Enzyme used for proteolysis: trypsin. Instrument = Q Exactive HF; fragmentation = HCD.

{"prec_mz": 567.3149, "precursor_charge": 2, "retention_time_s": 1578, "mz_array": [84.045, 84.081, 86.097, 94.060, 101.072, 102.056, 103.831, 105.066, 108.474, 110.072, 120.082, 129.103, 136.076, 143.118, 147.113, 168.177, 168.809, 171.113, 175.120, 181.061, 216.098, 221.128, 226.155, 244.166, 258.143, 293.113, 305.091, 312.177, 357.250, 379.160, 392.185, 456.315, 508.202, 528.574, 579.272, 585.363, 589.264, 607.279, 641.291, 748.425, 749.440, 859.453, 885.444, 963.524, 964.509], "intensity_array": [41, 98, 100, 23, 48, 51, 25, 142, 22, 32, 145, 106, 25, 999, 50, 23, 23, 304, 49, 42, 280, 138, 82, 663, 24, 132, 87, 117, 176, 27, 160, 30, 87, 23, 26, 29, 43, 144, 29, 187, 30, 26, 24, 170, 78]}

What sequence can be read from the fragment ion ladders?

Precursor: m/z 567.3149; charge: 2+; neutral mass: 1132.615 Da.

y series, C-terminal residue first, counted from water plus a proton (19.018):
y1 147.113: +128.095 = K
y2 244.166: +97.053 = P
y3 357.250: +113.084 = L/I
y4 456.315: +99.065 = V
y5 585.363: +129.048 = E
y6 748.425: +163.062 = Y
y8 963.524: +215.099 = a gap consistent with N + T, or Q + S
Intact peptide (MH+) less the final y ion: 170.10 = a gap consistent with A + V, or G + L/I

The b series goes from the N-terminus, and its starting value is a proton (1.007):
b2 171.113: +170.106 = a gap consistent with A + V, or G + L/I
b3 258.143: +87.030 = S

From b 258.143, y 748.425 and the neutral mass: 128.06 = Q

So far the sequence reads (170.106 Da)SQYEVLPK, with masses in place of the unread parts. L is written for L/I.

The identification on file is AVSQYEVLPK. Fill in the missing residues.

170.106: AV, 170.106 by calculation
Total: 1132.613 Da calculated, 1132.615 Da from the precursor.

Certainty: 99%
Assigned peaks:
- imm(E-H2O), 84.045
- imm(K-NH3), 84.081
- imm(L/I), 86.097
- imm(Q), 101.072
- imm(E), 102.056
- y1-H2O, 129.103
- imm(Y), 136.076
- a2, 143.118
- y1, 147.113
- b2, 171.113
- internal SQ, 216.098
- y2-H2O, 226.155
- y2, 244.166
- b3, 258.143
- internal YE, 293.113
- y3, 357.250
- internal SQY, 379.160
- internal YEV, 392.185
- y4, 456.315
- internal SQYE, 508.202
- y5, 585.363
- y6, 748.425
- y7-NH3, 859.453
- y8, 963.524